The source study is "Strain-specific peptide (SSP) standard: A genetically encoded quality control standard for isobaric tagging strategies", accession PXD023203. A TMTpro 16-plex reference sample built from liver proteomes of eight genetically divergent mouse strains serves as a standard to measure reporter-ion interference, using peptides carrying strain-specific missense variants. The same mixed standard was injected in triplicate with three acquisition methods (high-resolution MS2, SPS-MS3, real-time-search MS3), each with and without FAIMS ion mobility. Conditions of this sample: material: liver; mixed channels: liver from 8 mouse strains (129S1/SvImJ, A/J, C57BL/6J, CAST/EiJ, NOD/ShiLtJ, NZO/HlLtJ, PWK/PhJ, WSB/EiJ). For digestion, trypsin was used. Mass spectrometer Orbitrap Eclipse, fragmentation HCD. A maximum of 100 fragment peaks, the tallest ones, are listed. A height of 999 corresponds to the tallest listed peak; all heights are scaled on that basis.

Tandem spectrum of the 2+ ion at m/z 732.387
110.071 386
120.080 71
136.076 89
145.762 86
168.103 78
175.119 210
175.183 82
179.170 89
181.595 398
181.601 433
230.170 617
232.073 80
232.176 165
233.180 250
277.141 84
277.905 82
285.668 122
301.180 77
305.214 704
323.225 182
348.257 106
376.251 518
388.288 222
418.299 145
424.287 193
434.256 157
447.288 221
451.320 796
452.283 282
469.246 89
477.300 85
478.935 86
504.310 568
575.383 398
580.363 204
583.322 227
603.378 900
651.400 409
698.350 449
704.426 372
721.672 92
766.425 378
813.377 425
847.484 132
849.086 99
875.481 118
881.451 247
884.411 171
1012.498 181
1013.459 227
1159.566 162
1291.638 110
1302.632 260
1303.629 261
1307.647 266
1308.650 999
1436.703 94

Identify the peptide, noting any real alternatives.
(tmtpro)-FMDDAEK(tmtpro)
Confidence in the match: 99%

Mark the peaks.
F immonium: 120.080
whole tag: 305.214
a1: 424.287
y1: 451.320
b1: 452.283
y2: 580.363
b2: 583.322
y3: 651.400
b3: 698.350
y4: 766.425
b4: 813.377
y5: 881.451
b5: 884.411
y6: 1012.498
b6: 1013.459

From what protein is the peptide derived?
Long-chain fatty acid transport protein 2 (Slc27a2, O35488), residues 594 to 600.

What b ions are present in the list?
b1, b2, b3, b4, b5 and b6.

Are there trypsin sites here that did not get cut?
No missed cleavages.

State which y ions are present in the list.
y1, y2, y3, y4, y5 and y6.